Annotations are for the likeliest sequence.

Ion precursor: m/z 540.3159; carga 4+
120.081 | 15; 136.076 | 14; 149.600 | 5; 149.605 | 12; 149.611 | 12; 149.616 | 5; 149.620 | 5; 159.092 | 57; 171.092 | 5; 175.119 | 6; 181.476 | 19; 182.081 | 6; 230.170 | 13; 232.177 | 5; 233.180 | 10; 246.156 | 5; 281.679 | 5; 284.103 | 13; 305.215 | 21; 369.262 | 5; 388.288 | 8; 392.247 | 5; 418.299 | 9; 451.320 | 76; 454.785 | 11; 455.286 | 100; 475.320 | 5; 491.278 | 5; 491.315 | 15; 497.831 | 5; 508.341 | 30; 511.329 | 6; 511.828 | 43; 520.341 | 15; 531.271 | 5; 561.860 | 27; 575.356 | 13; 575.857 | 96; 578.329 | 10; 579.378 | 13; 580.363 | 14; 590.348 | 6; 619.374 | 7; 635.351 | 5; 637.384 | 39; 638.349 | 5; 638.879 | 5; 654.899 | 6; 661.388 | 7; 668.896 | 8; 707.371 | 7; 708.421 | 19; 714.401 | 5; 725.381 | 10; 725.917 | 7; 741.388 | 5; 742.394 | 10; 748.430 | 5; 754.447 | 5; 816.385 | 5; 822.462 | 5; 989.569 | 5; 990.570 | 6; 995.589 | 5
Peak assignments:
451.320,y1
580.363,y2
637.384,y3
708.421,y4
822.462,y5
369.262,b1^2
455.286,b3^2
511.828,b4^2
575.857,b5^2
668.896,b6^2
725.917,b7^2
281.679,y2-H2O^2
619.374,y3-H2O
159.092,immonium W
305.215,cleaved tag
Shortlist: {"(tmtpro)-K(tmtpro)GDLQWNAGEK(tmtpro)": "almost certain"}
Modifications: a TMTpro tag on the N-terminus, a TMTpro tag on K1 and a TMTpro tag on K11 | Formula: C78[13C]21H159N19[15N]6O27 | Monoisotopic mass: 2157.2364 Da | Bond coverage: 9 of 10 | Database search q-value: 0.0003 | Measured neutral mass: 2157.234 Da | Order taken from the database: G2-D3

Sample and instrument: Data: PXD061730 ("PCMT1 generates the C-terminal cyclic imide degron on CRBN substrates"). The study covers Homo sapiens and Mus musculus. Urea lysis, reduction and alkylation, methanol-chloroform precipitation, Lys-C/trypsin digestion, TMTpro 16-plex labelling, high-pH reverse-phase fractionation into 20 pooled fractions, LC-MS/MS on an Orbitrap Eclipse. Sample conditions: run type: fraction series; material: hippocampus; tmt channels: wild type and Crbn knockout mice (4 each); fraction: 14. The protease here was trypsin. Note that the data were acquired on Orbitrap Eclipse with HCD fragmentation.